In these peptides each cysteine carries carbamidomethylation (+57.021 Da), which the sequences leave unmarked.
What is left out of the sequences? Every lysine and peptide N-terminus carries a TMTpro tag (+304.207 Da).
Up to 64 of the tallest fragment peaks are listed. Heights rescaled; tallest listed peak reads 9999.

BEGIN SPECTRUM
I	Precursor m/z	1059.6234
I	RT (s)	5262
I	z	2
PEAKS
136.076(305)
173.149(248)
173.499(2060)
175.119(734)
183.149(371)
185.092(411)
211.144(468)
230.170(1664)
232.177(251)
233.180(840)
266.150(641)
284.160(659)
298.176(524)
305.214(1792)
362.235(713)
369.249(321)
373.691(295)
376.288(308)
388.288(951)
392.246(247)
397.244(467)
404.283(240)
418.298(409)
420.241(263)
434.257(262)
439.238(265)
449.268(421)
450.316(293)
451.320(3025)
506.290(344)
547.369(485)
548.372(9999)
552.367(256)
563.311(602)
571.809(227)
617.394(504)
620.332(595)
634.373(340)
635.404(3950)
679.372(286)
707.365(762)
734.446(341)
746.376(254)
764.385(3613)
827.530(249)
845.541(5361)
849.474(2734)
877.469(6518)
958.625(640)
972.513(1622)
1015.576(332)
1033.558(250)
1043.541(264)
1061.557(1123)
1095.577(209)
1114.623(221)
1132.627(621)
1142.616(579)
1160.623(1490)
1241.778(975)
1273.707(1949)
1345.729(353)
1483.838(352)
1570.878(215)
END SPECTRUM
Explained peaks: y1 451.320, y2 548.372, y3 635.404, y5 845.541, y6 958.625, y9 1241.778, b1 362.235, b2 449.268, b3 506.290, b4 563.311, b5 620.332, b6 707.365, b7 764.385, b8 877.469, b10 1061.557, b11 1160.623, b12 1273.707, b14 1483.838, b15 1570.878, y3-H2O 617.394, y5-H2O 827.530, b7-H2O 746.376, b10-H2O 1043.541, b11-H2O 1142.616, a6 679.372, a8 849.474, a10 1033.558, a11 1132.627, internal LP-CO 183.149, internal PS 185.092, internal LP 211.144, internal PSV-H2O 266.150, internal PSV 284.160, internal LPS 298.176, internal LPSV 397.244, whole tag 305.214
Likeliest peptide: GSGGGSGLPSVLPLSPK - 99%
Modified residues: only the fixed ones | Calculated monoisotopic mass: 2117.2341 Da | Mass error: -0.9 ppm | Bonds covered: 14 of 16 | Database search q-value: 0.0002 | Protein's organism: Rattus norvegicus

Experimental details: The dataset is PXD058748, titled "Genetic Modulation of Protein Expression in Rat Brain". The sample was taken from Rattus norvegicus. Conditions of this sample: material: whole brain. The peptides come from proteins digested with trypsin. These are HCD spectra acquired on Orbitrap Fusion.